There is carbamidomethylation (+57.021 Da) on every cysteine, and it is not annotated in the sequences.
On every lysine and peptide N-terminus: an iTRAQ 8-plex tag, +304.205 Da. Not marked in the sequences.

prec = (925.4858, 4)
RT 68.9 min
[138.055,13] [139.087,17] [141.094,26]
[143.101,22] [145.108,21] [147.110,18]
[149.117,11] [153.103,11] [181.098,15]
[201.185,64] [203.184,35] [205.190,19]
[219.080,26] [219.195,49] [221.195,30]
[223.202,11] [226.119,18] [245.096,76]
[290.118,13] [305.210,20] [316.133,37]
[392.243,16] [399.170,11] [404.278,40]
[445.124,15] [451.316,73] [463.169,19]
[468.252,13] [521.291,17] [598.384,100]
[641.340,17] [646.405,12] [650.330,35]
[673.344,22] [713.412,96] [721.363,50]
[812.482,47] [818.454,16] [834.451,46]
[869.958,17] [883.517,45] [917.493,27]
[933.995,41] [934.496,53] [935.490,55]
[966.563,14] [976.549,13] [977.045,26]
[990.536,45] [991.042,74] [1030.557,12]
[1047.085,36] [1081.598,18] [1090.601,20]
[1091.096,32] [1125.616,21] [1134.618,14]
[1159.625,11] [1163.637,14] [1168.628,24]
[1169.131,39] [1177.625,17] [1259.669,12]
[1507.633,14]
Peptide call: SEEALTPQVPRPEQIISSSPM(ox)AM(ox)AVDFK, 0.99
Modifications: oxidation on M21 and oxidation on M23; Molecular formula: C147[13C]14H264N40[15N]2O52S2; Mass error: -0.4 ppm; Bonds covered: 19 of 27; Protein: Nuclear transport factor 2-like export factor 2 (Nxt2, A0A8I5ZTZ1); Residues: 37-64; Neutral mass: 3697.914 Da
What each peak is: 451.316 -> y1 | 598.384 -> y2 | 713.412 -> y3 | 812.482 -> y4 | 883.517 -> y5 | 1030.557 -> y6 | 673.344 -> y9(2+) | 392.243 -> b1 | 521.291 -> b2 | 650.330 -> b3 | 721.363 -> b4 | 834.451 -> b5 | 935.490 -> b6 | 1259.669 -> b9 | 869.958 -> b13(2+) | 933.995 -> b14(2+) | 990.536 -> b15(2+) | 1047.085 -> b16(2+) | 1090.601 -> b17(2+) | 1177.625 -> b19(2+) | 966.563 -> y6-64 | 641.340 -> y9-64(2+) | 917.493 -> b6-18 | 1081.598 -> b17-18(2+) | 1125.616 -> b18-17(2+) | 1168.628 -> b19-18(2+) | 1169.131 -> b19-17(2+) | 219.080 -> M(ox)A internal | 226.119 -> PQ internal | 245.096 -> PM(ox) internal | 290.118 -> AM(ox)A internal | 316.133 -> PM(ox)A internal | 463.169 -> PM(ox)AM(ox) internal | 305.210 -> cleaved tag | 934.496 -> b14(2+) 13C | 991.042 -> b15(2+) 13C | 1091.096 -> b17(2+) 13C

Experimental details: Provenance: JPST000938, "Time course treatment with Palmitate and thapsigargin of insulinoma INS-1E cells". Organism(s): Rattus rattus. Recorded for this sample: material: INS-1E insulinoma cells; strain: INS-1E. The enzyme used for digestion was trypsin. The fragmentation method was HCD, and the measurements were made on LTQ Orbitrap Velos.